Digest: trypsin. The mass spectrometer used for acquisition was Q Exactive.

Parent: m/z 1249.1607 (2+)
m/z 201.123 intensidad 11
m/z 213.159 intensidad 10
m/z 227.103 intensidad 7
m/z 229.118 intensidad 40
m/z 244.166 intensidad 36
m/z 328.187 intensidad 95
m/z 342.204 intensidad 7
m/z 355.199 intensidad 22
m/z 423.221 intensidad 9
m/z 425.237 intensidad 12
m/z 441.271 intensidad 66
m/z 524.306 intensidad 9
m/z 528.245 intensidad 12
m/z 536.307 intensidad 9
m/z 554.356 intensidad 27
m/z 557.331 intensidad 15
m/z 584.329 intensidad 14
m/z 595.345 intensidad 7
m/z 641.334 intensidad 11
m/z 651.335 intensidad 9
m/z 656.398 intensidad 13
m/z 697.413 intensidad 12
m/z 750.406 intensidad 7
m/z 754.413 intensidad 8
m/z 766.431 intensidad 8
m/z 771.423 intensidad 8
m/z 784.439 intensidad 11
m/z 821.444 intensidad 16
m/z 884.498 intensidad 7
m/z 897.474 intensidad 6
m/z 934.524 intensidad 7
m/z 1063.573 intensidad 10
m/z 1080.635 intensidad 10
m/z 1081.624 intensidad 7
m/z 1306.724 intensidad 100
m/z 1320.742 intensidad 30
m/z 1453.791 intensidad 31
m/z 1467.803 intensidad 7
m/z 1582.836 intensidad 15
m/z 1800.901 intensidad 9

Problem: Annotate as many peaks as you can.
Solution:
- 201.123: a2
- 213.159: internal LV
- 227.103: internal PE
- 229.118: b2
- 244.166: y2
- 328.187: b3
- 355.199: y3-H2O
- 423.221: internal PEPV
- 425.237: internal PVID
- 441.271: b4
- 524.306: internal PVIDV
- 536.307: internal PEPVI
- 554.356: b5
- 557.331: y5
- 595.345: internal PVIDVA
- 651.335: internal PEPVID
- 656.398: y6
- 697.413: b6
- 766.431: b7-H2O
- 771.423: y7
- 784.439: b7
- 897.474: b8-H2O
- 1080.635: y10
- 1306.724: y12
- 1453.791: y13
- 1582.836: y14
- 1800.901: y16

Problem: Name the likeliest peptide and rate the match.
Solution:
* DLVILE(+14.02)SMEFPEPVIDVAIEPK (confidence 90%)

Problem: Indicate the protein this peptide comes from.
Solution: Elongation factor G (fusA, P80868), residues 393 to 414.